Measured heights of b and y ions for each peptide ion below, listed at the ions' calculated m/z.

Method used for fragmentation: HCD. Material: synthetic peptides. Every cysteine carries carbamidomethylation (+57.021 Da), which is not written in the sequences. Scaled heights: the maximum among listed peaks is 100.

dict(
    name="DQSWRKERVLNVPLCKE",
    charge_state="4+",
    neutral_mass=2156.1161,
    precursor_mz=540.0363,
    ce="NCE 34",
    masses=[148.060, 244.093, 276.155, 323.665, 331.125, 395.876, 401.204, 430.221, 433.570, 436.186, 471.585, 495.613, 504.607, 536.958, 543.776, 547.647, 549.270, 609.673, 638.684, 646.323, 649.852, 678.869, 681.370, 706.873, 742.916, 745.391, 756.408, 820.967, 861.476],
    heights=[22, 12, 18, 56, 1, 1, 1, 1, 2, 27, 18, 10, 4, 1, 1, 1, 15, 3, 23, 50, 11, 1, 2, 100, 26, 1, 24, 1, 4],
    annotation=["y1", "b2", "y2", "y5(2+)", "b3", "b9(3+)", "b6(2+)", "y7(2+)", "b10(3+)", "y3", "b11(3+)", "y12(3+)", "b12(3+)", "b13(3+)", "b8(2+)", "y13(3+)", "y4", "y14(3+)", "y15(3+)", "y5", "b10(2+)", "y11(2+)", "y16(3+)", "b11(2+)", "y12(2+)", "y6", "b12(2+)", "y13(2+)", "b14(2+)"]
)

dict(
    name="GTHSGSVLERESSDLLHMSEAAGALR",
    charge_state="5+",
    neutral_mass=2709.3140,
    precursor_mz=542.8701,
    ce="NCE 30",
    masses=[159.076, 175.119, 180.124, 208.634, 244.153, 279.672, 288.203, 296.135, 359.240, 383.167, 416.262, 487.299, 512.762, 521.759, 527.221, 558.336, 577.283, 578.301, 602.631, 634.843, 646.311, 657.990, 664.315, 675.322, 695.685, 718.336, 721.829, 739.373, 742.015, 774.410, 778.371, 784.701, 834.913, 903.442, 905.451, 921.960, 1668.819],
    heights=[1, 12, 3, 4, 6, 1, 24, 8, 15, 4, 100, 27, 1, 2, 3, 4, 1, 1, 19, 1, 9, 2, 1, 17, 5, 36, 12, 2, 26, 2, 13, 1, 13, 3, 2, 2, 1],
    annotation=["b2", "y1", "y3(2+)", "y4(2+)", "y5(2+)", "y6(2+)", "y2", "b3", "y3", "b4", "y4", "y5", "b10(2+)", "y10(2+)", "b6", "y6", "b11(2+)", "y11(2+)", "b17(3+)", "y12(2+)", "b18(3+)", "y18(3+)", "b13(2+)", "b19(3+)", "y19(3+)", "b20(3+)", "b14(2+)", "b8", "b21(3+)", "y8", "b15(2+)", "b23(3+)", "b16(2+)", "b17(2+)", "y9", "y17(2+)", "b16"]
)

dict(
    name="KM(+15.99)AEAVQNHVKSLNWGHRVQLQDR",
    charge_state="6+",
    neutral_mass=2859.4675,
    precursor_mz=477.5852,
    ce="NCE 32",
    masses=[175.119, 238.612, 266.148, 274.131, 276.138, 290.146, 347.175, 370.204, 418.204, 432.230, 447.231, 457.762, 470.245, 476.217, 507.939, 526.291, 531.289, 536.950, 547.254, 554.802, 579.648, 612.671, 646.323, 647.842, 658.357, 704.863, 739.058, 758.416, 761.405, 804.921, 868.969, 918.503],
    heights=[41, 4, 8, 2, 9, 4, 21, 4, 7, 8, 1, 8, 5, 24, 2, 31, 10, 5, 58, 100, 9, 6, 4, 50, 12, 33, 4, 3, 7, 19, 10, 5],
    annotation=["y1", "b4(2+)", "y4(2+)", "b5(2+)", "b2", "y2", "b3", "y9(3+)", "y3", "y10(3+)", "b12(3+)", "y7(2+)", "y11(3+)", "b4", "y12(3+)", "y8(2+)", "y4", "y13(3+)", "b5", "y9(2+)", "y14(3+)", "y15(3+)", "b6", "y10(2+)", "y16(3+)", "y11(2+)", "y18(3+)", "y6", "y12(2+)", "y13(2+)", "y14(2+)", "y15(2+)"]
)

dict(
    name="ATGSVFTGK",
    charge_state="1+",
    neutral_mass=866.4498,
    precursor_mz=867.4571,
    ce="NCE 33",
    masses=[147.113, 173.092, 204.134, 230.114, 305.182, 317.146, 416.214, 452.250, 551.319, 563.282, 638.351, 664.330, 695.372, 721.352, 796.420],
    heights=[9, 9, 34, 3, 73, 27, 16, 100, 19, 6, 7, 5, 18, 2, 6],
    annotation=["y1", "b2", "y2", "b3", "y3", "b4", "b5", "y4", "y5", "b6", "y6", "b7", "y7", "b8", "y8"]
)

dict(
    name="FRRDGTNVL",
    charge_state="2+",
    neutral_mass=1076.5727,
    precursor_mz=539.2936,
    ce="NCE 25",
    masses=[132.102, 231.170, 288.156, 367.191, 424.212, 473.746, 503.282, 575.305, 774.410],
    heights=[13, 14, 43, 11, 55, 100, 21, 70, 21],
    annotation=["y1", "y2", "b4(2+)", "b6(2+)", "b7(2+)", "b8(2+)", "y5", "b4", "y7"]
)

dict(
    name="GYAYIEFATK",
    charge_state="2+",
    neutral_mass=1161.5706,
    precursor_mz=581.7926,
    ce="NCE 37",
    masses=[147.113, 221.092, 248.160, 292.129, 319.198, 354.700, 436.232, 455.193, 466.266, 595.309, 708.393, 871.456, 942.493],
    heights=[12, 100, 30, 36, 27, 1, 1, 1, 35, 28, 29, 17, 16],
    annotation=["y1", "b2", "y2", "b3", "y3", "y6(2+)", "y7(2+)", "b4", "y4", "y5", "y6", "y7", "y8"]
)

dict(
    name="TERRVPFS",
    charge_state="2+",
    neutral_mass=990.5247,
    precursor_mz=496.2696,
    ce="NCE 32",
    masses=[106.050, 231.098, 253.118, 272.154, 321.688, 350.171, 370.214, 381.224, 387.199, 443.748, 445.746, 449.239, 543.300, 605.341, 642.368],
    heights=[10, 8, 9, 20, 8, 40, 7, 100, 5, 22, 9, 6, 5, 10, 15],
    annotation=["y1", "b2", "y2", "b4(2+)", "b5(2+)", "y3", "b6(2+)", "y6(2+)", "b3", "b7(2+)", "y7(2+)", "y4", "b4", "y5", "b5"]
)

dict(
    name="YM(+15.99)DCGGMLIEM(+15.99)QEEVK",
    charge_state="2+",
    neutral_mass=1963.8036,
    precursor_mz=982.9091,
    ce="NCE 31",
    masses=[246.181, 311.106, 426.133, 504.266, 632.325, 779.360, 908.403, 1021.487, 1057.415, 1134.571, 1265.612, 1322.633, 1539.685],
    heights=[17, 40, 23, 12, 14, 44, 100, 59, 16, 50, 19, 16, 13],
    annotation=["y2", "b2", "b3", "y4", "y5", "y6", "y7", "y8", "b9", "y9", "y10", "y11", "y13"]
)

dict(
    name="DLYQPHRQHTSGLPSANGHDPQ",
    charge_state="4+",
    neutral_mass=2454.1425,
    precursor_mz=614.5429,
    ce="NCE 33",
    masses=[147.076, 229.118, 244.129, 334.143, 359.156, 369.662, 392.182, 413.178, 461.704, 474.229, 519.759, 520.240, 553.237, 588.289, 638.813, 667.279, 682.329, 699.672, 710.839, 738.014, 738.317, 767.381, 825.349, 851.406, 859.424, 1038.512],
    heights=[76, 27, 81, 4, 12, 4, 15, 5, 27, 4, 2, 7, 12, 16, 13, 23, 10, 3, 88, 10, 24, 100, 13, 10, 8, 4],
    annotation=["y1", "b2", "y2", "y6(2+)", "y3", "y7(2+)", "b3", "y8(2+)", "y9(2+)", "b12(3+)", "b8(2+)", "b4", "y5", "b9(2+)", "b10(2+)", "y6", "b11(2+)", "b19(3+)", "b12(2+)", "b20(3+)", "y7", "b13(2+)", "y8", "y16(2+)", "b15(2+)", "b8"]
)

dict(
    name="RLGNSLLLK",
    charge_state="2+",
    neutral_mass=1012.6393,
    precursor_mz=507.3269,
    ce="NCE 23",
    masses=[147.113, 260.197, 321.190, 373.281, 377.732, 434.274, 528.289, 641.373, 754.457, 867.541],
    heights=[46, 38, 7, 7, 18, 5, 5, 30, 100, 90],
    annotation=["y1", "y2", "b6(2+)", "y3", "b7(2+)", "b8(2+)", "b5", "b6", "b7", "b8"]
)

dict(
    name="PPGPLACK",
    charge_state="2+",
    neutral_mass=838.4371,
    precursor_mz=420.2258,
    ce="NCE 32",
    masses=[147.113, 195.113, 252.134, 294.662, 307.143, 323.173, 349.187, 371.699, 378.181, 462.271, 491.265, 533.308, 588.317, 645.339, 693.339, 742.392],
    heights=[14, 4, 7, 19, 23, 3, 2, 83, 19, 10, 8, 20, 36, 59, 8, 100],
    annotation=["y1", "b2", "b3", "y5(2+)", "y2", "y6(2+)", "b4", "y7(2+)", "y3", "b5", "y4", "b6", "y5", "y6", "b7", "y7"]
)

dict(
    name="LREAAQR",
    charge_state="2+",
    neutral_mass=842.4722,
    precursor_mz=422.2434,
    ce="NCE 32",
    masses=[175.119, 270.192, 303.178, 365.701, 374.215, 399.235, 445.252, 470.272, 541.309, 574.294, 669.368],
    heights=[100, 11, 4, 6, 11, 11, 33, 14, 47, 67, 39],
    annotation=["y1", "b2", "y2", "y6(2+)", "y3", "b3", "y4", "b4", "b5", "y5", "b6"]
)

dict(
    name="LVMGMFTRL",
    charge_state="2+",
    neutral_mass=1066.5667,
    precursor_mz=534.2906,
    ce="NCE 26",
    masses=[132.102, 213.160, 288.203, 334.183, 344.200, 389.251, 401.222, 428.214, 477.749, 532.262, 536.319, 667.360, 724.381, 855.422, 954.490],
    heights=[1, 34, 1, 1, 2, 3, 2, 11, 2, 1, 12, 7, 40, 100, 6],
    annotation=["y1", "b2", "y2", "y5(2+)", "b3", "y3", "b4", "y7(2+)", "y8(2+)", "b5", "y4", "y5", "y6", "y7", "y8"]
)